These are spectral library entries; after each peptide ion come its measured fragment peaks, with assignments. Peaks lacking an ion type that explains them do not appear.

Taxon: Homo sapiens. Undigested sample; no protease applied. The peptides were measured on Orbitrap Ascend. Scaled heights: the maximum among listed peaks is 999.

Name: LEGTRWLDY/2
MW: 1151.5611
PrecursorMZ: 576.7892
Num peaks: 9
136.08 965 imm Y
159.09 166 imm W
182.08 463 y_1
243.13 50 b_2
300.16 216 b_3
383.19 47 b_4-H2O
743.37 438 b_6
856.46 285 b_7
971.48 999 b_8
Reliability: 95%